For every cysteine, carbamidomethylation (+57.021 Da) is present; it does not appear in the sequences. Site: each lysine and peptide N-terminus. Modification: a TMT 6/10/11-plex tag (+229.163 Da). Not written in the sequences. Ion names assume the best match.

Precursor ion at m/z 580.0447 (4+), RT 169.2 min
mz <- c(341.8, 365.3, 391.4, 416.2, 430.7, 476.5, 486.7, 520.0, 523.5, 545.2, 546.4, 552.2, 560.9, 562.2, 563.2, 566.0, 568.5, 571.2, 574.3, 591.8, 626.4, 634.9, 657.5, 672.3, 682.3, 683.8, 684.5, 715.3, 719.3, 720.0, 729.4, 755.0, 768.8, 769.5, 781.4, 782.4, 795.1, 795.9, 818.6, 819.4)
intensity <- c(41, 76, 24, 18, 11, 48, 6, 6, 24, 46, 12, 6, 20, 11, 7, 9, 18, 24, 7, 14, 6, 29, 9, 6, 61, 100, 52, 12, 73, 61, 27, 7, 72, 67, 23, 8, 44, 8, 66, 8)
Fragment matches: 341.8 is y5++ | 365.3 is b4++ | 391.4 is y6++ | 416.2 is y3 | 430.7 is b5++ | 476.5 is y8++ | 486.7 is y12+++ | 545.2 is y4 | 546.4 is y4 M+1 | 560.9 is b7++ | 591.8 is b13+++ | 626.4 is b8++ | 634.9 is b14+++ | 682.3 is y5 | 683.8 is b9++ | 715.3 is b16+++ | 719.3 is b10++ | 729.4 is y12++ or b4 | 768.8 is b11++ | 781.4 is y6 | 782.4 is y6 M+1 | 795.1 is y13++ | 818.6 is b12++
Assignment: DRLDMPYMDAVVHEIQR
Match confidence: 99%
Mods: only the fixed ones | Chemical formula: C97[13C]4H162N27[15N]O30S2 | Precursor mass error: -2.6 ppm | Matched intensity: 72% | Stretches of unproven order: D1-D4, P6-Y7, I15-Q16

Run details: Source organism: Rattus norvegicus. Experimental condition: strain: Han Wistar (RjHan:WI); time: 12 weeks on diet; diet: CDAA and CSAA animals mixed in one TMT plex. The protease here was trypsin. Measured on Orbitrap Fusion Lumos (CID). Expect fragment mass errors of up to 0.5 m/z.